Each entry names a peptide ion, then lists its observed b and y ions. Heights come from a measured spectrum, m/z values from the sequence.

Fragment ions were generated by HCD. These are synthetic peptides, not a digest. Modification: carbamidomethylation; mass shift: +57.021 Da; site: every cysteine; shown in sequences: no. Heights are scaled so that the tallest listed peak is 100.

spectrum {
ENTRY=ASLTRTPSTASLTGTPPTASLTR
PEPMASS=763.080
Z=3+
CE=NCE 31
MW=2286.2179
mz | RelativeIntensity | Ion
--- | --- | ---
159.076 | 5 | b2
175.119 | 4 | y1
373.208 | 10 | b4
421.740 | 60 | y8++
493.767 | 5 | b10++
537.283 | 11 | b11++
547.320 | 5 | y5
630.357 | 6 | b6
644.349 | 9 | b13++
648.367 | 5 | y6
723.383 | 6 | b15++
745.420 | 29 | y7
814.442 | 5 | b8
842.473 | 100 | y8
915.489 | 7 | b9
943.521 | 18 | y9
986.527 | 10 | b10
1000.542 | 36 | y10
1073.559 | 21 | b11
1101.590 | 25 | y11
1186.643 | 12 | b12
1287.690 | 5 | b13
1344.712 | 4 | b14
1445.759 | 9 | b15
}

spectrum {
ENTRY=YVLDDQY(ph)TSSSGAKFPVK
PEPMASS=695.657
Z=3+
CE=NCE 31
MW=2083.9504
mz | RelativeIntensity | Ion
--- | --- | ---
147.113 | 27 | y1
246.181 | 6 | y2
263.139 | 90 | b2
343.234 | 48 | y3
490.302 | 22 | y4
504.280 | 6 | y10++
554.803 | 10 | y11++
618.397 | 11 | y5
676.318 | 14 | y12++
740.348 | 14 | y13++
746.456 | 22 | y7
797.861 | 33 | y14++
833.488 | 21 | y8
855.375 | 76 | y15++
911.917 | 100 | y16++
920.520 | 16 | y9
961.451 | 9 | y17++
1007.552 | 27 | y10
1108.600 | 34 | y11
1351.629 | 13 | y12
}

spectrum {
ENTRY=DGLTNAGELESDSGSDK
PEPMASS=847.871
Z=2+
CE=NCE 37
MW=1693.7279
mz | RelativeIntensity | Ion
--- | --- | ---
147.113 | 16 | y1
173.056 | 12 | b2
262.140 | 23 | y2
286.140 | 32 | b3
349.172 | 23 | y3
387.187 | 20 | b4
406.193 | 38 | y4
493.225 | 100 | y5
501.230 | 3 | b5
572.267 | 11 | b6
608.252 | 35 | y6
695.284 | 79 | y7
758.332 | 2 | b8
824.327 | 48 | y8
937.411 | 50 | y9
1066.453 | 13 | y10
1123.475 | 65 | y11
1194.512 | 24 | y12
1308.555 | 12 | y13
1409.603 | 6 | y14
}

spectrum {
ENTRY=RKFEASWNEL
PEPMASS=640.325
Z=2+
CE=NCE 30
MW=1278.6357
mz | RelativeIntensity | Ion
--- | --- | ---
132.102 | 12 | y1
261.145 | 11 | y2
285.203 | 6 | b2
360.195 | 3 | b6++
375.187 | 16 | y3
432.272 | 8 | b3
453.235 | 16 | b7++
510.257 | 47 | b8++
561.314 | 29 | b4
574.778 | 100 | b9++
719.383 | 38 | b6
905.463 | 60 | b7
1019.506 | 56 | b8
1148.548 | 10 | b9
}